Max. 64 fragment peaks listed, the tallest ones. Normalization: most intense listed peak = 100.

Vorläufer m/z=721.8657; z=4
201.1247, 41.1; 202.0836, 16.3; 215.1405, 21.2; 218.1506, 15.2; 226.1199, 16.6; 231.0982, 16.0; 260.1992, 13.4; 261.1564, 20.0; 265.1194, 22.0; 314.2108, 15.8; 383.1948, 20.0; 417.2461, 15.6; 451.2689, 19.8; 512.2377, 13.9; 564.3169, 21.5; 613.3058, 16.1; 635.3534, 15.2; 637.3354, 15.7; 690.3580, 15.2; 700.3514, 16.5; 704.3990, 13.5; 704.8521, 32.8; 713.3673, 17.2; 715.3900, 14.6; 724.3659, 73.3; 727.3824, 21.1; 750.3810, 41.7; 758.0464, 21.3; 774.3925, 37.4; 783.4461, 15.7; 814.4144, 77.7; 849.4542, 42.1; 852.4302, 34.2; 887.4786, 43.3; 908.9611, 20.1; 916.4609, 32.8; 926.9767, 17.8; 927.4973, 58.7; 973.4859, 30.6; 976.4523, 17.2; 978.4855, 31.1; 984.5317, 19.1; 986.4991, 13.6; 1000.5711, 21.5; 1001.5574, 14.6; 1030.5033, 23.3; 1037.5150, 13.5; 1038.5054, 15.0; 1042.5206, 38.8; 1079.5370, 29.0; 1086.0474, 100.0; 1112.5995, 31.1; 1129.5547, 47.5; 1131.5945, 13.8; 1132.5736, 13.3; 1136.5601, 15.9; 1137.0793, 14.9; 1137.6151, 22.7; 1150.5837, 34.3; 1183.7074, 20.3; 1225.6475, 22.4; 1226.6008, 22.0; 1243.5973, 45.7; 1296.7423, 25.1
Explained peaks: 451.2689 y3, 637.3354 y5, 774.3925 y6, 887.4786 y7, 1000.5711 y8, 1137.6151 y9, 852.4302 y13^2+, 908.9611 y14^2+, 973.4859 y15^2+, 1037.5150 y16^2+, 1086.0474 y17^2+, 724.3659 y17^3+, 1136.5601 y18^2+, 758.0464 y18^3+
Proposed sequence: ALEEGLTPQEIC[Carbamidomethyl]DKYHIIHADIYR 0.99
Modified residues: carbamidomethylation on C12; Formula: C128H198N34O40S; Calculated mass: 2883.4225 Da; Precursor error: +3.9 ppm; Explained intensity: 28%; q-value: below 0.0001; From protein: Methionine--tRNA ligase, cytoplasmic (MARS1, P56192); Protein positions: 322-345; Species: Homo sapiens; Observed mass: 2883.434 Da; Residues whose order the peaks leave open: A1-L6, C12-Y15, A20-D21, I22-R24

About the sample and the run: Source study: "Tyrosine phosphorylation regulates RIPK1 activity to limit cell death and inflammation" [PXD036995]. The material is from Homo sapiens. The study asks how tyrosine phosphorylation of RIPK1 regulates TNF-induced cell death and inflammation. For the proteomics part, Flag-tagged human RIPK1 was overexpressed in HEK293T cells and immunoprecipitated to identify associated proteins, including candidate kinases, by LC-MS/MS of excised gel bands. Conditions of this sample: strain: HEK293T; material: cells; genotype: overexpression of Flag-tagged human RIPK1; treatment: anti-Flag pull-down of Flag-RIPK1; extract: anti-Flag immunoprecipitate, in-gel tryptic digest. Digest: trypsin. The fragmentation method was HCD, and the measurements were made on Orbitrap Fusion.